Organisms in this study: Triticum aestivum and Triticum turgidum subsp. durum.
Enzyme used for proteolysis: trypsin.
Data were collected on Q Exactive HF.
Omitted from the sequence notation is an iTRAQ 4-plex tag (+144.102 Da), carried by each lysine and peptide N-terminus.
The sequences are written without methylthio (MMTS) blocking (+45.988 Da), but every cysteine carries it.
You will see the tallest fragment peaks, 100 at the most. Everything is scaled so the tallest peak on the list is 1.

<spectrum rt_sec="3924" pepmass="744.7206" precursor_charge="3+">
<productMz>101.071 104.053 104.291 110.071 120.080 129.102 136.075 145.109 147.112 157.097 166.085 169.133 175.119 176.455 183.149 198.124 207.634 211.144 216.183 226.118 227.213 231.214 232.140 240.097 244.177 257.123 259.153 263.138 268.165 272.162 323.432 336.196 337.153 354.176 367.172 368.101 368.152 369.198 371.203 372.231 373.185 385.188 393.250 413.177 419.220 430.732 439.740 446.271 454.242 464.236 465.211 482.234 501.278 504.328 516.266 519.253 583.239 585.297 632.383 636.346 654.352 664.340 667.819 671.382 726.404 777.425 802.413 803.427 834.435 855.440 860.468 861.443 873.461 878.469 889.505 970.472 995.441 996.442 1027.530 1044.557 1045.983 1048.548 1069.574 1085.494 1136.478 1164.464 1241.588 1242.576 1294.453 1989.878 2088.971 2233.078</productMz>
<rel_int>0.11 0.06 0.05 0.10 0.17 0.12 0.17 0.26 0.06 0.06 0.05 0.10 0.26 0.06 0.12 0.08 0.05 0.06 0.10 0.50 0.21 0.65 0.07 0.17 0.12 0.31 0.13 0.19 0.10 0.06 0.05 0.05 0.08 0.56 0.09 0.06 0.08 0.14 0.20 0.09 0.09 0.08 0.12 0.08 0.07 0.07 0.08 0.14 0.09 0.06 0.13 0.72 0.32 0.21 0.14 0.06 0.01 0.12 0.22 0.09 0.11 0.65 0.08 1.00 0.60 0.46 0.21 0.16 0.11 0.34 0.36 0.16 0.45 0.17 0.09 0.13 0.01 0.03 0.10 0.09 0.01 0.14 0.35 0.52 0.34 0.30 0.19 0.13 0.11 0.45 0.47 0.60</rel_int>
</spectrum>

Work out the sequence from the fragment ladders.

Neutral mass 2231.140 Da (precursor m/z 744.7206, 3+).

The y series is read from the C-terminus and starts from water plus a proton (19.018):
y1 175.119: +156.101 = R
y2 232.140: +57.021 = G
y3 369.198: +137.058 = H
y4 516.266: +147.068 = F
y6 726.404: +210.138 = possibly L/I + P
y7 855.440: +129.036 = a mass that would fit E
y8 970.472: +115.032 = D
y9 1085.494: +115.022 = D
y ion 1241.588: +156.094 = possibly R, or G + V
From the end of the y ladder to the whole peptide (MH+): 990.56 = residues not identified by this step

The b ladder begins at 1.007 (a proton) and is read from the N-terminus:
b1 259.153: +258.146 = N with the terminal +144.10
b2 372.231: +113.078 = L/I
b3 501.278: +129.047 = E
b4 664.340: +163.062 = Y
b5 777.425: +113.085 = L/I
b6 878.469: +101.044 = T

Joining the ladders at b 878.469 and y 1241.588: 113.10 = L/I

These steps get as far as NLEYLTL[156.094]DD[129.036][210.138]FHGR, leaving the gaps open. Leu and Ile weigh the same, so both are written L.

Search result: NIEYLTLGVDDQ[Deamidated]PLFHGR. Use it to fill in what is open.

156.094: GV, 156.090 by calculation
129.036: Q[Deamidated], 129.043 by calculation
210.138: PL, 210.137 by calculation
The whole peptide comes to 2231.134 Da, against 2231.140 measured.

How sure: very high
Fragment matches:
imm H	110.071
imm F	120.080
imm Y	136.075
tag ion	145.109
y1	175.119
y2	232.140
b1	259.153
internal TLG	272.162
y3	369.198
b2	372.231
b3	501.278
y4	516.266
a4	636.346
b4	664.340
y6	726.404
b5	777.425
y7	855.440
b6-H2O	860.468
b6-NH3	861.443
b6	878.469
y8	970.472
y9	1085.494
y11	1241.588